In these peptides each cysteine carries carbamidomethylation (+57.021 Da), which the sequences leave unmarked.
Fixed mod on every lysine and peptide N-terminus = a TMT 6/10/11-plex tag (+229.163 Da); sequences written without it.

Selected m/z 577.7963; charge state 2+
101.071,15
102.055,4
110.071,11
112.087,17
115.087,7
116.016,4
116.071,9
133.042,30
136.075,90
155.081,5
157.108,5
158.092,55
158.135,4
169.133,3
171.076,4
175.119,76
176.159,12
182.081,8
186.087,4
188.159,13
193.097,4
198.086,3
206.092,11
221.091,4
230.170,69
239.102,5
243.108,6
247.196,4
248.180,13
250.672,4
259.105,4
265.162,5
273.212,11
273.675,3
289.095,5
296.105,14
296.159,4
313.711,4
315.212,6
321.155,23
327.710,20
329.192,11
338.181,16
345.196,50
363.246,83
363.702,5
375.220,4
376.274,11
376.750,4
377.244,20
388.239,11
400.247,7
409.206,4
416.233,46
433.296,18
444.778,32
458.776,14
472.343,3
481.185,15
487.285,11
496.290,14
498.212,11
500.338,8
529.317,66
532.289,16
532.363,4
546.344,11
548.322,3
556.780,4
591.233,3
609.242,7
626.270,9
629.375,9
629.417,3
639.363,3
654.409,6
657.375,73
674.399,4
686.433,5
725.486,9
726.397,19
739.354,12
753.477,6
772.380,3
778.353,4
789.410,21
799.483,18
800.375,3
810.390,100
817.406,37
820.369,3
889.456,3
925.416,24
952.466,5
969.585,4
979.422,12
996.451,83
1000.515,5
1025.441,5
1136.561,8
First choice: DALQCYR 99%
Chemical formula: C46[13C]4H80N13[15N]O15S
Calculated monoisotopic mass: 1153.5753 Da
Precursor error: +2.4 ppm
Intensity explained: 54%
From protein: Nuclear pore complex protein Nup155 (NEMVEDRAFT_v1g142315, A7T1X3)
Protein positions: 131-137
Ion assignments: 101.071 immonium Q, 112.087 immonium R-NH3, 133.042 immonium C(cam), 136.075 immonium Y, 157.108 y1-H2O, 158.092 y1-NH3, 175.119 y1, 230.170 whole tag, 289.095 QC internal, 321.155 y2-NH3, 338.181 y2, 345.196 b1, 388.239 a2, 416.233 b2, 481.185 y3-NH3, 498.212 y3, 529.317 b3, 609.242 y4-NH3, 626.270 y4, 639.363 b4-H2O, 657.375 b4, 739.354 y5, 789.410 a5, 800.375 b5-NH3, 810.390 y6, 817.406 b5

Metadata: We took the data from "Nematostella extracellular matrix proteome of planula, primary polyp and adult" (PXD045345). Sample origin: Nematostella vectensis. Sample details: material: decellularized mesoglea (extracellular matrix). Protease: trypsin. The mass spectrometer used for acquisition was Q Exactive.